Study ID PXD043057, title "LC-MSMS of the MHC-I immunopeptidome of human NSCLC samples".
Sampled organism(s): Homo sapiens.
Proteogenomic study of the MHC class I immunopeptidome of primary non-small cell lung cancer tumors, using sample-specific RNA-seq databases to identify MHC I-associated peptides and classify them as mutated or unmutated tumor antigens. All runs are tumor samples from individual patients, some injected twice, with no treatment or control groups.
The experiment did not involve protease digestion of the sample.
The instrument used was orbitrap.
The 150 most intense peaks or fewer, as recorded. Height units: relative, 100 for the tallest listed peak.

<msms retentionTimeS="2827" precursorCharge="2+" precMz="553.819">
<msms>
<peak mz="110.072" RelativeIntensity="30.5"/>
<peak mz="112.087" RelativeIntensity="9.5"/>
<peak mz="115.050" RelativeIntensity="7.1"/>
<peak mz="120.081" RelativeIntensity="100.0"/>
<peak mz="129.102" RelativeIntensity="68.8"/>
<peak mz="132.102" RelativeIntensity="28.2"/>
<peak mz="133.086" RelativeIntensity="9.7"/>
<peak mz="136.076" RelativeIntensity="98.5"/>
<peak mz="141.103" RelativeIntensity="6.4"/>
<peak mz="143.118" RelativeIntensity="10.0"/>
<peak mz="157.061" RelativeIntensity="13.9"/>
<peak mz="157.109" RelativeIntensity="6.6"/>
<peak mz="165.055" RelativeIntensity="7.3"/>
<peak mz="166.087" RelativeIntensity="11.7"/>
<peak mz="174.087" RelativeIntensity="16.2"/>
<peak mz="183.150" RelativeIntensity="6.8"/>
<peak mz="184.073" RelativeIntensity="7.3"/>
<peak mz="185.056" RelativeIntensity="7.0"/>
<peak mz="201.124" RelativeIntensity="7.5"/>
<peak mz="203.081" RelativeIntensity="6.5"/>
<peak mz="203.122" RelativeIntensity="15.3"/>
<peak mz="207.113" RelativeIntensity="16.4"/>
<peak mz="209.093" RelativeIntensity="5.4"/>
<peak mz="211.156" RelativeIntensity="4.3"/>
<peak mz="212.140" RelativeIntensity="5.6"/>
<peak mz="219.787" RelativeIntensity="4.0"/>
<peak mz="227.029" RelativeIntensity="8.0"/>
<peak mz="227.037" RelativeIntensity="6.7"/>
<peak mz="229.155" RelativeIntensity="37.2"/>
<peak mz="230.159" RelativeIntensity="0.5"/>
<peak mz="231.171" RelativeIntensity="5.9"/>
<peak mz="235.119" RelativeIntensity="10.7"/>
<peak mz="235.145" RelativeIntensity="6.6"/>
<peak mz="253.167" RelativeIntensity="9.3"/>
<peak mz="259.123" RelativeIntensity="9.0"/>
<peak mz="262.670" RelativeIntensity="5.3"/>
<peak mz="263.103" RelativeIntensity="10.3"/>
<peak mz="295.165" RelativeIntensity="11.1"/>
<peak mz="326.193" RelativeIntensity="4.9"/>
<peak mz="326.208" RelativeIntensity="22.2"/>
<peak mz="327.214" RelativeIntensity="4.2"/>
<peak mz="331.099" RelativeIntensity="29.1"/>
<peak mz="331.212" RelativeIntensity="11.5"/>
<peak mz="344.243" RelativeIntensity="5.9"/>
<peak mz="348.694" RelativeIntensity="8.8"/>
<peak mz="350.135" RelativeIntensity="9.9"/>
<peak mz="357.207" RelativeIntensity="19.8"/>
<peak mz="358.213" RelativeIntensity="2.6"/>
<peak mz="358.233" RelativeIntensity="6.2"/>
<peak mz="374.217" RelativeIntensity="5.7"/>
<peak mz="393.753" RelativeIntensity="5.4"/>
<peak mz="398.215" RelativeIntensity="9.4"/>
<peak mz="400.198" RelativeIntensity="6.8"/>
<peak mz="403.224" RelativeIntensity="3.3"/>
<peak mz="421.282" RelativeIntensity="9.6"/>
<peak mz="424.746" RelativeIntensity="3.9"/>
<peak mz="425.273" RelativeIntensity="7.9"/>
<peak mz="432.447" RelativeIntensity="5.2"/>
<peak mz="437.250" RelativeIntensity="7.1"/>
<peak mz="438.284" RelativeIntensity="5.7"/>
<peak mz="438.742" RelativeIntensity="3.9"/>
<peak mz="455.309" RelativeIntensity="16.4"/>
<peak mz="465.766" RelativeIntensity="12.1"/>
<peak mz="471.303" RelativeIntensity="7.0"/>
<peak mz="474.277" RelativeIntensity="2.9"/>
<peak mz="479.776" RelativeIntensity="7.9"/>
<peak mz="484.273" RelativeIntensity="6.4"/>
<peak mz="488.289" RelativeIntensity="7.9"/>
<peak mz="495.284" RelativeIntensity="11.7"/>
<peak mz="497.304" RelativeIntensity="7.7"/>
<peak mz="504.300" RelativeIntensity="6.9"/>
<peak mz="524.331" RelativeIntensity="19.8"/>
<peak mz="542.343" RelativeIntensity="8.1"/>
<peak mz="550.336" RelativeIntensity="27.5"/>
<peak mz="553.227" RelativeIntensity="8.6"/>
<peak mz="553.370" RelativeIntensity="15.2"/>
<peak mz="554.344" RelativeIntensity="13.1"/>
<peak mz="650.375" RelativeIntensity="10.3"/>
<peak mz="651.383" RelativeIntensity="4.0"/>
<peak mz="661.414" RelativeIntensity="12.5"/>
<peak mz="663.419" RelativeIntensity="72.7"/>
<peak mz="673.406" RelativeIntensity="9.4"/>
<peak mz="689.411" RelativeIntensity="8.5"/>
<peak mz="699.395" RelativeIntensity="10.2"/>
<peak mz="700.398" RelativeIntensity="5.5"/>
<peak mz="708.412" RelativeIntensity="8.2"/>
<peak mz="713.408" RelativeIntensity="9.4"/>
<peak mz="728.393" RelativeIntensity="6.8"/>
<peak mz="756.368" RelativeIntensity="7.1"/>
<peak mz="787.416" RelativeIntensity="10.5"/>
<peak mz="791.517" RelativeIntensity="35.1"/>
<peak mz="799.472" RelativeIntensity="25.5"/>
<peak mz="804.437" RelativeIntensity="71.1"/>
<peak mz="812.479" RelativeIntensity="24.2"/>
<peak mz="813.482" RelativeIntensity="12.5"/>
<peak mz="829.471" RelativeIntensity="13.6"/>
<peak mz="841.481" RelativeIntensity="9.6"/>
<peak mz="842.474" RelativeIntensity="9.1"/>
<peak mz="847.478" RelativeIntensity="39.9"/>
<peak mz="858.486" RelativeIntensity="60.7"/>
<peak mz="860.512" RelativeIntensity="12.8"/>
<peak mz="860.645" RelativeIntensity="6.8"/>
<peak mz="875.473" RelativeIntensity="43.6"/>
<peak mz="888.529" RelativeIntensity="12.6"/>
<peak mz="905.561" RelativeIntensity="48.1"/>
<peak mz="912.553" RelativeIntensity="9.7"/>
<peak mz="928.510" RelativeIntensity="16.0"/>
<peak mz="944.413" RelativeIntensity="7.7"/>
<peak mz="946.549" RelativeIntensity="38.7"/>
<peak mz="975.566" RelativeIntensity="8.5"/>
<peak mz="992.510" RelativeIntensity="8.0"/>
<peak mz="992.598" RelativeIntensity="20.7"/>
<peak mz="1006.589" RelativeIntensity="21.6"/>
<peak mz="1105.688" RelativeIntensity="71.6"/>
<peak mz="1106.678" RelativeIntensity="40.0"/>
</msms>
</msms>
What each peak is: 132.102 is y1 +L, 295.165 is y2 +Y, 550.336 is y4 +RV, 663.419 is y5 +L, 791.517 is y6 +K, 905.561 is y7 +N, 992.598 is y8 +S, 713.408 is b6, 357.207 is b6(2+), 812.479 is b7 +V, 888.529 is y7-17, 975.566 is y8-17, 488.289 is y8-17(2+), 184.073 is b2-18, 185.056 is b2-17, 348.694 is b6-17(2+), 174.087 is a2, 112.087 is imm. R-17, 136.076 is imm. Y, 813.482 is b7+i
Peptide: NSNKLRVYL
Probability: 99%
PTMs: none | Chemical formula: C49H83N15O14 | Theoretical neutral mass: 1105.6244 Da | Intensity explained: 26% | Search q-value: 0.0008 | Organism: Homo sapiens | Measured neutral mass: 1105.623 Da | Residues the ladder does not order: none